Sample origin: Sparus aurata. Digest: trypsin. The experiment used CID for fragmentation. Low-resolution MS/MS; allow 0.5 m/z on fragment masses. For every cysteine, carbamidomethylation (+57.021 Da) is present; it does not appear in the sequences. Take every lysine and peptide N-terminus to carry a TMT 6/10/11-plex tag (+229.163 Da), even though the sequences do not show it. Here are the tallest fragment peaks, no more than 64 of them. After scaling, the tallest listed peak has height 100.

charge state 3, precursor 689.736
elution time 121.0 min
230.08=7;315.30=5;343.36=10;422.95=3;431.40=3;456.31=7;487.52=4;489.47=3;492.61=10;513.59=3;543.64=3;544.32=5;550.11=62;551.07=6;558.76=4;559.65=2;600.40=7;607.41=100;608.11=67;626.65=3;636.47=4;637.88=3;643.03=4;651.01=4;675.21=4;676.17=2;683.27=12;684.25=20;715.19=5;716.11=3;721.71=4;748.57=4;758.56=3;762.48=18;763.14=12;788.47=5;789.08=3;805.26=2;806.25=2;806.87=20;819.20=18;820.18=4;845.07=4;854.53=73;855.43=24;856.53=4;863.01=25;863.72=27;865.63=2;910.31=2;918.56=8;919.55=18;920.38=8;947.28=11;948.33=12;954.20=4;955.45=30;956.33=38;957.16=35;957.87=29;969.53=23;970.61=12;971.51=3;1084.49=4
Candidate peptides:
1) ILGLKDDYFIAQGR [99%]
Molecular formula: C90[13C]8H157N21[15N]2O25
Calculated monoisotopic mass: 2066.1930 Da
Explained intensity: 49%
Cleavages seen: 10 of 13
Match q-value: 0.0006
Neutral mass: 2066.186 Da
Order taken from the database: G3-L4, Y8-F9, A11-Q12
Assignments: 315.30 -> a1 | 343.36 -> b1 | 431.40 -> y4 | 456.31 -> b2 | 492.61 -> b5++ | 544.32 -> y5 | 550.11 -> b6++ | 607.41 -> b7++ | 626.65 -> b4 | 721.71 -> y10++ | 762.48 -> b9++ | 806.87 -> y12++ | 819.20 -> b10++ | 854.53 -> y7 or b11++ | 863.01 -> y13++ | 918.56 -> b12++ | 947.28 -> b13++ | 969.53 -> y8 | 970.61 -> y8 13C | 1084.49 -> y9